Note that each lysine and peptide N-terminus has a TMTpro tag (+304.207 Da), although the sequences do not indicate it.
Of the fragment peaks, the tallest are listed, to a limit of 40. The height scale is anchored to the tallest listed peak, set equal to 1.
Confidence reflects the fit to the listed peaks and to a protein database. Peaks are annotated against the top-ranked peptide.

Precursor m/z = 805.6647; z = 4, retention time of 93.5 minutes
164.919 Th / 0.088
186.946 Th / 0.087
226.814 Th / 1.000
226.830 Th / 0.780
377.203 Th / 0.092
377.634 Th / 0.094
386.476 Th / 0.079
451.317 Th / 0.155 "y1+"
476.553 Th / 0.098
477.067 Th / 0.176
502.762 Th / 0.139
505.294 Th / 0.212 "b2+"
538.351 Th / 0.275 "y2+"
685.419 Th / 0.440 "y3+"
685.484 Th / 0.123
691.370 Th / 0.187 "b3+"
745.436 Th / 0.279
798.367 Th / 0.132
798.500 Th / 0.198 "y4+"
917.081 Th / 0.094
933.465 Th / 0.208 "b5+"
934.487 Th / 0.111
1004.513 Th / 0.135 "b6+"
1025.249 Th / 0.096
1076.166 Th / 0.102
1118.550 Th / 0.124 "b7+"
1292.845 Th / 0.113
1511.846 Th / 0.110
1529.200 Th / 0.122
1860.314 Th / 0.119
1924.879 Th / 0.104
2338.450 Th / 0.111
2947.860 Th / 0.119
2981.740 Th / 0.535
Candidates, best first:
- EAWNQANQSGAMGDLTALQMIFSK 90%
Elemental formula: C128[13C]14H225N33[15N]4O43S2 | Monoisotopic mass: 3218.6349 Da | Precursor error: -1.6 ppm | Intensity explained: 28%

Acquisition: The peptides result from digestion with trypsin. Acquisition was done on Orbitrap Fusion Lumos.